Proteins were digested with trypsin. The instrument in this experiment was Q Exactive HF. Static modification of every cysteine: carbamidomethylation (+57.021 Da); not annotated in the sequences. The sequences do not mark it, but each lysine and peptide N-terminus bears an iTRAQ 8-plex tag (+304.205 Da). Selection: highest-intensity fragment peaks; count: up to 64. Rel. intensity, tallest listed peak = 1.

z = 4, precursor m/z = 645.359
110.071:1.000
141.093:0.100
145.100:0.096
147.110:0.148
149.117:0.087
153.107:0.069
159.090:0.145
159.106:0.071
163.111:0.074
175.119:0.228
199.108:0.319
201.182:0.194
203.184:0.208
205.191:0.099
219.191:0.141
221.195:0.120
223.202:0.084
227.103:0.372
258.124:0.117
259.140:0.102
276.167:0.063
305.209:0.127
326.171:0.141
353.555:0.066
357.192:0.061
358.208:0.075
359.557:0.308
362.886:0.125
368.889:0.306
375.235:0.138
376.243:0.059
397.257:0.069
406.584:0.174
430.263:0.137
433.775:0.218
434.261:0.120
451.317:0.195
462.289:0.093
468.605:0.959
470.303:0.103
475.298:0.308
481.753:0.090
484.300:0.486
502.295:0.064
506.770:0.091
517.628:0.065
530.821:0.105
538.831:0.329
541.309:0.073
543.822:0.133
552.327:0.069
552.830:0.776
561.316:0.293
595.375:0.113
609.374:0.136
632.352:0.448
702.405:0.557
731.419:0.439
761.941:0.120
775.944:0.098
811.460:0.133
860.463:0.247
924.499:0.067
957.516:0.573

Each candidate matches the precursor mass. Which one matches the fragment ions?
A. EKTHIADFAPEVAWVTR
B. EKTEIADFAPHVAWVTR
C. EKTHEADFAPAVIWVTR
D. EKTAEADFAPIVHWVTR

(A)
Matching the b and y ions to the spectrum gives 23 for A, 10 for B, 9 for C and 7 for D.

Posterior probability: 0.99
Matched peaks:
y1 175.119
y2 276.167
y3 375.235
y4 561.316
y5 632.352
y6 731.419
y7 860.463
y8 957.516
b1 434.261
b2²⁺ 433.775
b3²⁺ 484.300
b4²⁺ 552.830
b4³⁺ 368.889
b5²⁺ 609.374
b5³⁺ 406.584
b6³⁺ 430.263
b7²⁺ 702.405
b7³⁺ 468.605
b8²⁺ 775.944
b8³⁺ 517.628
b9²⁺ 811.460
b9³⁺ 541.309
b11²⁺ 924.499
y2-NH3 259.140
y3-NH3 358.208
b3-H2O²⁺ 475.298
b4-H2O²⁺ 543.822
int. PE-CO 199.108
int. PE 227.103
int. AW 258.124
int. PEV 326.171
int. VAW 357.192
immonium H 110.071
immonium W 159.090